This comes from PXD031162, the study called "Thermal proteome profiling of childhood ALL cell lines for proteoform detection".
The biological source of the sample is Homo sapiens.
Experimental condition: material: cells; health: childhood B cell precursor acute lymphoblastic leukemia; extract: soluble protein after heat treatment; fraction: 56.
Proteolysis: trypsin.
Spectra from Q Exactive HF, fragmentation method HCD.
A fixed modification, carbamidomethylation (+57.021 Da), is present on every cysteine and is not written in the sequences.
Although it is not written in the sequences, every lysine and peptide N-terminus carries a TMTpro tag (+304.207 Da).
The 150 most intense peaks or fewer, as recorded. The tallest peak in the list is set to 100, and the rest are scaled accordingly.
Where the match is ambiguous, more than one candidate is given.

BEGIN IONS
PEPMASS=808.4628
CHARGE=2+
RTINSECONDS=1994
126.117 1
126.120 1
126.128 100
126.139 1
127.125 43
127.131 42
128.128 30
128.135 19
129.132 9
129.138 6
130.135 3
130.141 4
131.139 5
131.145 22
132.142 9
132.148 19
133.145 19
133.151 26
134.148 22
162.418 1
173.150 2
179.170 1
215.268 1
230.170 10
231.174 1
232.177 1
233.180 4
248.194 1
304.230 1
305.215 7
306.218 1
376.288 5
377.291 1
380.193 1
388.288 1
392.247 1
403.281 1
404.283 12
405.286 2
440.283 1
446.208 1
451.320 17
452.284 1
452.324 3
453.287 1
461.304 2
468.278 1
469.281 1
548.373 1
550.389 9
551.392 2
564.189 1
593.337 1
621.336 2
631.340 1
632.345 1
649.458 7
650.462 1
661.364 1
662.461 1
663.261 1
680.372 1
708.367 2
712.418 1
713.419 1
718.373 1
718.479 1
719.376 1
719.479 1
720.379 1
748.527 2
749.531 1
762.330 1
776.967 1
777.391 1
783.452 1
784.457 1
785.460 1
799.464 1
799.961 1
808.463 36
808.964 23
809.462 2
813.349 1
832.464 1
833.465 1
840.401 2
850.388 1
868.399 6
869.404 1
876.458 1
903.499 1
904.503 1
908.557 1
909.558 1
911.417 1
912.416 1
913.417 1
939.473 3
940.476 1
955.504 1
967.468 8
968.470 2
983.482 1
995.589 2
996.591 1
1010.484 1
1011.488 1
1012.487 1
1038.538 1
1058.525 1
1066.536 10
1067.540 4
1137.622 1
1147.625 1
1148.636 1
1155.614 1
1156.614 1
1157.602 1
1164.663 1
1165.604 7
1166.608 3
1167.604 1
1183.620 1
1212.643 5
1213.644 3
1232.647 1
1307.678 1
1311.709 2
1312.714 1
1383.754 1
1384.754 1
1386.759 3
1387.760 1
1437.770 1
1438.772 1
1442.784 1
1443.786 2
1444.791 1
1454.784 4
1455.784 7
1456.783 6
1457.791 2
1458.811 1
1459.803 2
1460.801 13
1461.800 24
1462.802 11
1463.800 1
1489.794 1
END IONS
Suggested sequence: VGCSCVVVK
Conf.: 0.99
Monoisotopic mass: 1614.9083 Da
Intensity explained: 81%
Bond coverage: 8 of 8
From protein: Small ribosomal subunit protein eS12 (RPS12, P25398)
Residues: 104-112
Organism: Homo sapiens
Measured neutral mass: 1614.911 Da
Specificity: one end was not made by the enzyme
Order not fixed by the main ion series: none
Explained peaks: 126.128 = reporter ion; 127.125 = reporter ion; 127.131 = reporter ion; 808.463 = parent^2+; 128.128 = reporter ion; 133.151 = reporter ion; 808.964 = parent^2+ M+1; 131.145 = reporter ion; 134.148 = reporter ion; 128.135 = reporter ion; 132.148 = reporter ion; 133.145 = reporter ion; 451.320 = y1; 404.283 = b1; 1066.536 = b7; 129.132 = reporter ion; 550.389 = y2; 132.142 = reporter ion; 967.468 = b6; 305.215 = tag ion; 649.458 = y3; 1165.604 = b8; 129.138 = reporter ion; 868.399 = b5; 131.139 = reporter ion; 1212.643 = y8; 376.288 = a1; 1067.540 = b7 M+1; 130.141 = reporter ion; 1166.608 = b8 M+1; 130.135 = reporter ion; 1213.644 = y8 M+1; 939.473 = a6; 452.324 = y1 M+1; 461.304 = b2; 968.470 = b6 M+1; 621.336 = b3; 809.462 = parent^2+ M+2; 748.527 = y4; 708.367 = b4; 840.401 = a5; 995.589 = y6; 551.392 = y2 M+1; 405.286 = b1 M+1; 908.557 = y5; 869.404 = b5 M+1; 650.462 = y3 M+1; 799.961 = parent-H2O^2+ M+1; 799.464 = parent-H2O^2+; 1038.538 = a7; 593.337 = a3; 306.218 = tag ion M+1; 1155.614 = y7; 940.476 = a6 M+1; 1156.614 = y7 M+1; 126.120 = reporter ion; 996.591 = y6 M+1; 749.531 = y4 M+1; 680.372 = a4; 446.208 = internal-SCVV; 1167.604 = b8 M+2; 909.558 = y5 M+1; 850.388 = b5-H2O; 126.117 = reporter ion; 377.291 = a1 M+1